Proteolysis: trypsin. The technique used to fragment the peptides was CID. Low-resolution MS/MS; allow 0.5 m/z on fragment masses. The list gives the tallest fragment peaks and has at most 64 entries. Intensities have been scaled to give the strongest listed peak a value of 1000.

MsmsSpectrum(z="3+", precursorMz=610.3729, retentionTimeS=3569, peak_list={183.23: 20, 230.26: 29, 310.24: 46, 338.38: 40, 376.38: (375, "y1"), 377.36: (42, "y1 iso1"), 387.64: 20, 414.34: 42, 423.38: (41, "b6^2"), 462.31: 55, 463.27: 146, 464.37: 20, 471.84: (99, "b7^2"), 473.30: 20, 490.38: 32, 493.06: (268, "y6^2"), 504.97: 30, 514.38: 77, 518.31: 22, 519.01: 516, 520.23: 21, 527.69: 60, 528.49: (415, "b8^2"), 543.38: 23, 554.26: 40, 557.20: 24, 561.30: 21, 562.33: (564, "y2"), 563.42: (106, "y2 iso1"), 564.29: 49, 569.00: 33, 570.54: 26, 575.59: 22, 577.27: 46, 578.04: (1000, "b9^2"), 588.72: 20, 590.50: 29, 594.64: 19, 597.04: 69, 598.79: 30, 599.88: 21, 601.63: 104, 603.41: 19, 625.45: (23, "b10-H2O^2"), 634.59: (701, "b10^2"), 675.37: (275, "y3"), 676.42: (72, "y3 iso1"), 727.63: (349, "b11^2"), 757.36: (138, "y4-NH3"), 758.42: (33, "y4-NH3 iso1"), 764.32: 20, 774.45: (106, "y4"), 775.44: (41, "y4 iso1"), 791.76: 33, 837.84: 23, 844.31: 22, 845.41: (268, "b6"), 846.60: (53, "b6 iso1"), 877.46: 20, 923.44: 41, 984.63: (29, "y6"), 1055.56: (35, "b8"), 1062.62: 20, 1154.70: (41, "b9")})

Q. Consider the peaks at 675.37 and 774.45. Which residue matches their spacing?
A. The gap amounts to 99.08; the matching residue is valine (V) at residue mass 99.07.

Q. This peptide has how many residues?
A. It has 12 residues.

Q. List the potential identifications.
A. [TMT6plex]-TSTPTQPIVIWK[TMT6plex] 0.90